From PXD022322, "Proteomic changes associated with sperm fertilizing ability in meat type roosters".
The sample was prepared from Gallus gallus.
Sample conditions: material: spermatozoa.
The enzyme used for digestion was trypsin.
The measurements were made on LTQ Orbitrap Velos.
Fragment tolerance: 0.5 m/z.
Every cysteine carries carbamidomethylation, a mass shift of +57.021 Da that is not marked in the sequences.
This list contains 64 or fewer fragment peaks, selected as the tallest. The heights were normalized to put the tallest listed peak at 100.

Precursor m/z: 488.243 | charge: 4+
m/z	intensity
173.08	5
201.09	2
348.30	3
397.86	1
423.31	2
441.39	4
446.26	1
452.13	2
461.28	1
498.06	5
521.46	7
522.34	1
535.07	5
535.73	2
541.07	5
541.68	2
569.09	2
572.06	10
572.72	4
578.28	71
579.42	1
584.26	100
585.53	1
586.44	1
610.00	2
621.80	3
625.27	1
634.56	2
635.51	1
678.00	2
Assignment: SLEEHSPECSVAAHIKR [99%]
Formula: C81H132N26O28S | Calculated monoisotopic mass: 1948.9425 Da | Share of listed intensity explained: 51% | Cleavages seen: 6 of 16 | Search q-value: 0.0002 | Protein: Dynein light chain (DYL2, E1C5T9) | Species: Gallus gallus | Neutral mass: 1948.943 Da | Stretches of unproven order: H5-S6, P7-E8, C9-R17
Ion assignments:
| m/z | ion |
|---|---|
| 173.08 | a2+ |
| 423.31 | y11+++ |
| 498.06 | y13+++ |
| 521.46 | y9++ |
| 541.07 | y14+++ |
| 584.26 | y15+++ |
| 621.80 | y16+++ |